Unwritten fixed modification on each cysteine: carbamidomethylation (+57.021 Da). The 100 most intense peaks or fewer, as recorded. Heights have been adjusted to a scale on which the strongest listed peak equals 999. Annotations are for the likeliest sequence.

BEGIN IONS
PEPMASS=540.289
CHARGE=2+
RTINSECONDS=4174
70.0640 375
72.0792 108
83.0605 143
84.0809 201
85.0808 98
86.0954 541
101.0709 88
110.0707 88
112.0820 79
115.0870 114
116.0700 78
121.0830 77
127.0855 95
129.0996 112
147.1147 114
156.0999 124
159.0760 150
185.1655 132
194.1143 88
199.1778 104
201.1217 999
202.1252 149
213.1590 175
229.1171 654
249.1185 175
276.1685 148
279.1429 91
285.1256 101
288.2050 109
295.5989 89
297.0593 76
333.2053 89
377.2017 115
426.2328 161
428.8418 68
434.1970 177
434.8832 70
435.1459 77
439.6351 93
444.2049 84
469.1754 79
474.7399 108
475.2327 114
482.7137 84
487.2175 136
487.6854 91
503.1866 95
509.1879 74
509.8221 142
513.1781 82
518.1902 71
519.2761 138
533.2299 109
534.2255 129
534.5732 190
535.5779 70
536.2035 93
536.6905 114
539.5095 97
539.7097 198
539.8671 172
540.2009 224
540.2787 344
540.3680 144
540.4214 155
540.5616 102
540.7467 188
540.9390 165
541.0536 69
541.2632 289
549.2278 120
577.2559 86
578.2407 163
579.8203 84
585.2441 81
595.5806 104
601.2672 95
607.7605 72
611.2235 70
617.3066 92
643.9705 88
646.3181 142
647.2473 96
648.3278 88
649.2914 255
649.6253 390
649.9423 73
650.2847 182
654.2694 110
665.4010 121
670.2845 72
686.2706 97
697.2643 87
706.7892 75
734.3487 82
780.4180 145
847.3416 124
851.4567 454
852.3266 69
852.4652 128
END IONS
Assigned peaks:
  276.1685 y2 +TR
  665.4010 y5 +YLI
  333.2053 y5 2+
  780.4180 y6 +D
  851.4567 y7 +A
  426.2328 y7 2+
  229.1171 b2 +DI
  578.2407 b5 +ADY
  201.1217 a2
  86.0954 immonium L/I
  202.1252 a2 isotope
  852.4652 y7 isotope
Peptide: DIADYLITR
Reliability: 95%
Modifications: none | Elemental formula: C48H78N12O16 | Explained intensity: 26% | Cleavages seen: 5 of 8 | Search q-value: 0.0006 | Source protein: Phosphoesterase (idsA, I3R852) | Order not shown by the fragments: D1-I2, T8-R9

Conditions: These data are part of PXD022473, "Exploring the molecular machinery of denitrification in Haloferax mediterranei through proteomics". The sample under study is from Haloferax mediterranei ATCC 33500. Digestion was done with trypsin. The technique used to fragment the peptides was CID.